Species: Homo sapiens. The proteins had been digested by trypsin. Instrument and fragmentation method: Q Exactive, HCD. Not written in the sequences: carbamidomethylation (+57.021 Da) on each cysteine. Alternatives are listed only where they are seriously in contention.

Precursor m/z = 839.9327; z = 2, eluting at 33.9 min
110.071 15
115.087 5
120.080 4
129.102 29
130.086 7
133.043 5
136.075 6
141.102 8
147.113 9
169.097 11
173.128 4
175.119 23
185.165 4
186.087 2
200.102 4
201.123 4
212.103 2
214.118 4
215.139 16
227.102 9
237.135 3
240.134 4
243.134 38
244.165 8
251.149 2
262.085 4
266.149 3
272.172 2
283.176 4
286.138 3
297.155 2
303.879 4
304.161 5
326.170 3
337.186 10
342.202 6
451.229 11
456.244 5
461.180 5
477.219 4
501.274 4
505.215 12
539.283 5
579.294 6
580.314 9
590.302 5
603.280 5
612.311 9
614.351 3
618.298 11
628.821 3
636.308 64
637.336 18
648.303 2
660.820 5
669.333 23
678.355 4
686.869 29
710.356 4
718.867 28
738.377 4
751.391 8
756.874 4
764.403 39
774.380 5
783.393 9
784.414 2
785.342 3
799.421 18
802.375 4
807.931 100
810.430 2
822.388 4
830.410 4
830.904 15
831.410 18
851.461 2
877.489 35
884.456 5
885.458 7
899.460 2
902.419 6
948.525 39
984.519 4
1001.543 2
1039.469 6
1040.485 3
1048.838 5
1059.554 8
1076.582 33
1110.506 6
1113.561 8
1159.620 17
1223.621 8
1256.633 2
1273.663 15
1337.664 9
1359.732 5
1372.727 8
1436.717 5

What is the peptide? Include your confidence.
LEVNM(ox)QALKGQFER 0.99

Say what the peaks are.
p-CH4SO++ 807.931, y5 636.308, y6 764.403, y8 948.525, b2 243.134, y7 877.489, y9 1076.582, y12-CH4SO++ 686.869, y12++ 718.867, y1 175.119, y11++ 669.333, p-NH3++ 831.410, y11-CH4SO++ 637.336, y10-CH4SO 1159.620, a2 215.139, y11-CH4SO 1273.663, y3 451.229, y5-H2O 618.298, y10-CH4SO++ 580.314, y10++ 612.311, y13++ 783.393, y11 1337.664, y13-CH4SO++ 751.391, y10 1223.621, y9-NH3 1059.554, y12-CH4SO 1372.727, b3 342.202, b5 603.280, y12 1436.717, y2 304.161, y13-H2O++ 774.380, b4 456.244, internal NM(ox)QA 461.180, y11-NH3++ 660.820, b5-CH4SO 539.283, b7 802.375, y12-NH3++ 710.356, internal NM(ox) 262.085, internal VN 214.118, F immonium 120.080, internal QA 200.102, b7-CH4SO 738.377, b7-NH3 785.342, internal GQ 186.087, b8-CH4SO 851.461

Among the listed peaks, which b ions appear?
b2, b3, b4, b5 and b7.

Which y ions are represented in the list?
y1, y2, y3, y5, y6, y7, y8, y9, y10, y11, y12 and y13.

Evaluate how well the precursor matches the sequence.
Calculated m/z: 839.9327; error: 0.0 ppm.

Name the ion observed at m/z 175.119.
The peak at m/z 175.119 is y1: the last residue (R), charge 1+.